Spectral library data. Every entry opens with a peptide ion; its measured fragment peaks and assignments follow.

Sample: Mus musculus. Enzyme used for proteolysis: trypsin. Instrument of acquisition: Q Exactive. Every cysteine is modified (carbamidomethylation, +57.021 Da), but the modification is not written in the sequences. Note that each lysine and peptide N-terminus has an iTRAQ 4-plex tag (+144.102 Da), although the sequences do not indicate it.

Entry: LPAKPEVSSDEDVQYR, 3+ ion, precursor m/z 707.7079
110.0710 51
129.1020 65
136.0760 142 immonium Y
144.1060 52
145.1080 999 intact tag
158.0920 119 y1-NH3
163.1190 54
175.1190 332 y1
206.0920 50
227.1020 140 int PE
228.1340 55 int VQ
228.1820 252
230.1980 260 a1
245.0760 57 int DE
258.1930 214 b1
272.1720 60
291.2150 204
298.1430 69
301.1990 234
316.1540 81
321.1550 140 y2-NH3
326.1710 68 int PEV
327.2160 64
338.1820 91 y2
344.2410 213 int AK
349.7440 80 b4^2
370.2570 59 int KP
372.2360 633
413.2990 202
416.3000 54
434.2200 53
441.2940 676 int PAK
449.2140 80 y3-NH3
454.2790 62 b6-NH3^2
462.7920 91 b6^2
466.2410 89 y3
469.2880 65
534.1670 52
554.3790 189
565.3090 788 y4
639.3950 70
667.3890 197 int PAKPE
680.3370 144 y5
698.4820 54 b4
711.4140 71
766.4590 75 int PAKPEV
778.9080 59 b12^2
809.3790 413 y6
826.4440 55
848.4190 156 y13^2
859.3300 87
924.4050 70 y7
932.4650 216 y15^2
982.5320 60
989.0120 75
1011.4380 126 y8
1098.4690 314 y9
1197.5380 181 y10
1299.6210 76
1326.5780 77 y11
1405.6169 54 y12-H2O
1406.6169 61 y12-NH3
1423.6331 798 y12
1719.8190 71
Confidence: very strong

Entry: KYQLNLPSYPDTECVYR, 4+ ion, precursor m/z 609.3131
102.0550 68 immonium E
110.0710 111
120.0810 168
136.0760 999 immonium Y
145.1080 208 intact tag
159.0920 86
163.1180 254
165.0550 68
167.0810 76 int PS-H2O
175.1190 352 y1
182.0810 129
185.0920 158 int PS
213.0870 171 int PD
216.0980 165
247.1080 105
258.1920 68
291.2150 442
295.1650 68
331.1710 89
338.1820 82 y2
354.7170 140 b3^2
355.0700 269
374.1790 66
388.1940 98
390.2840 129
406.2040 85
411.2600 126 b4^2
454.2840 75
464.2640 66
467.2800 78
467.7810 104
468.2810 991 b5^2
478.2390 108
487.2640 118
502.3140 67
510.2320 128
510.8270 130
511.2250 67 y8-H2O^2
520.2290 98 y8^2
524.8240 435 b6^2
529.3260 97
558.3010 202
560.2420 275
592.2680 231
597.2820 226 y4
631.3170 127
659.3130 544
689.3390 89
690.4020 74
708.4300 81 b3
726.3230 131 y5
743.4430 68
803.3820 195
822.3770 209
827.3720 313 y6
841.4500 83
905.4110 278
923.4170 67
924.3860 73 y7-H2O
935.5580 253 b5
942.3990 291 y7
1016.5140 68
1039.4510 244 y8
1048.6420 172 b6
Confidence: very strong

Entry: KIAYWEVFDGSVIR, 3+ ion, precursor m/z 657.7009
102.0550 123 immonium E
110.0710 245
120.0810 728 immonium F
130.0650 243
136.0760 379 immonium Y
141.0660 98
145.1090 352 intact tag
159.0920 915 immonium W
163.1180 89
175.1190 339 y1
183.1490 125
212.1030 108
228.1830 123
246.1560 220
291.2150 999
301.1990 105
301.2180 190 b3^2
326.1460 132
358.2140 117
361.7260 119
368.7510 185
373.1970 96
382.7490 181 b4^2
388.2680 126
390.2830 134
402.2470 100
404.2990 126
420.2580 167
433.2370 289
434.2730 222
438.2840 94
453.7940 95
456.3290 135
461.7920 161
478.2690 96
488.2470 110
504.3270 126
513.3510 98
525.3530 137
531.3250 522 y5
540.3110 264 b6^2
544.2840 175
545.2680 101
545.3270 156
549.3010 199
584.3880 122
601.4280 187 b3
618.3700 110
646.3530 253 y6
696.3700 197
698.4420 188
715.4230 474
736.4970 110 a4
743.3500 106
743.4810 115
764.4920 207 b4
767.4050 174
793.4200 391 y7
804.4030 107
866.4730 89
892.4900 226 y8
994.5330 141
1021.5330 157 y9
1079.6150 100 b6
Confidence: very strong

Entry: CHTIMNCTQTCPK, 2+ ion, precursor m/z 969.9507
101.0870 28
110.0710 87 immonium H
133.0430 22 immonium C(cam)
145.1090 171 intact tag
166.0970 30
175.1190 52
178.2120 43
212.1030 28 int TQ-H2O
223.7830 21
228.1830 46
230.1130 46 int TQ
239.1140 84 int HT
253.6430 22
275.0800 54 int NC
277.1450 194 a1
291.2150 312 y1
298.0970 31
301.1970 28
305.1390 261 b1
313.1490 27
370.2570 44 y2-H2O
376.1280 34 int NCT
378.1430 24
387.2640 29
388.2670 999 y2
390.2850 27
399.1420 26
406.1210 39 int MNC
414.2040 73 a2
422.1330 35
442.1980 107 b2
481.2940 28
497.2400 31
499.2210 131
515.2520 29 a3
525.2360 292 b3-H2O
530.2910 26 y3-H2O
531.2740 66 y3-NH3
543.2460 122 b3
545.3280 37
548.2990 110 y3
584.3100 30
610.3230 48
612.3030 32
628.3350 42 a4
638.3210 79 b4-H2O
649.3460 111 y4
656.3320 66 b4
657.4020 39
658.4040 47
759.3830 35
760.3820 54 y5-NH3
787.3700 44 b5
801.7600 25
878.4500 35 y6
883.3970 25 b6-H2O
900.3330 29
901.4120 36 b6
942.2930 28
951.5660 32
952.5570 83
959.7370 34
1134.5120 28 y8-H2O
1283.5680 47 y9
Confidence: very strong